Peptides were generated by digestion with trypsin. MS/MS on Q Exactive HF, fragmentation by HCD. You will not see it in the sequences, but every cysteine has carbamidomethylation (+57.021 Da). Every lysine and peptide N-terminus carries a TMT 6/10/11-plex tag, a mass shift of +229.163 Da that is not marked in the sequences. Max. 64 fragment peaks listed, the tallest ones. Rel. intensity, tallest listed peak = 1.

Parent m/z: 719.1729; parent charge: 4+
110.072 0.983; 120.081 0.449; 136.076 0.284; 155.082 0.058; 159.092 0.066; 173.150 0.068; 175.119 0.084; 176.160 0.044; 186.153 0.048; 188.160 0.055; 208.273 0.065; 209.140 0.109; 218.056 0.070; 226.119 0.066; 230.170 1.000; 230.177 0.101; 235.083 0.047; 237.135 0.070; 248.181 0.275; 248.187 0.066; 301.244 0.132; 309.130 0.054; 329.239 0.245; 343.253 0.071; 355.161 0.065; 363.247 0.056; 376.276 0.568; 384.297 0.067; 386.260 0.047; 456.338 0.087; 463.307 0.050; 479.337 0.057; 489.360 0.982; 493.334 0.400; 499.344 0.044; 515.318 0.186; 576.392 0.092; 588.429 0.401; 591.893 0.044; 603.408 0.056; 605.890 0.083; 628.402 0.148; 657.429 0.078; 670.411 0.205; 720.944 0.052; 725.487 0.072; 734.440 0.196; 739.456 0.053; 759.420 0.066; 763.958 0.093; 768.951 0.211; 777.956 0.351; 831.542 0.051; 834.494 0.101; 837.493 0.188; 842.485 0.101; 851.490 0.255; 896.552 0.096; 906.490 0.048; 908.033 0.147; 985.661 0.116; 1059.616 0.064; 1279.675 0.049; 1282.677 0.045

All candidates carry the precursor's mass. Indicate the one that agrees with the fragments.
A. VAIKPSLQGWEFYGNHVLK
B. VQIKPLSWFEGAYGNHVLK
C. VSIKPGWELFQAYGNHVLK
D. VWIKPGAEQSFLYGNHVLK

It's D: VWIKPGAEQSFLYGNHVLK. Matched b and y ions per candidate: 10 for A, 9 for B, 9 for C and 18 for D.

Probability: 0.99
Annotated peaks: cleaved tag at 230.170; immonium H at 110.072; y2+ at 489.360; y1+ at 376.276; immonium F at 120.081; y3+ at 588.429; b4++ at 493.334; b10++ at 777.956; immonium Y at 136.076; b11++ at 851.490; b1+ at 329.239; b10-H2O++ at 768.951; b8++ at 670.411; b9++ at 734.440; b2+ at 515.318; b3+ at 628.402; b12++ at 908.033; a1+ at 301.244; b4+ at 985.661; int(HV-CO) at 209.140; b11-H2O++ at 842.485; y6+ at 896.552; b7++ at 605.890; int(WIK) at 657.429; y4+ at 725.487; int(HV) at 237.135; y11-NH3++ at 759.420; immonium W at 159.092; int(PGA) at 226.119; int(PGAE) at 355.161; y7+ at 1059.616; int(PG) at 155.082; y4++ at 363.247; int(GNH) at 309.130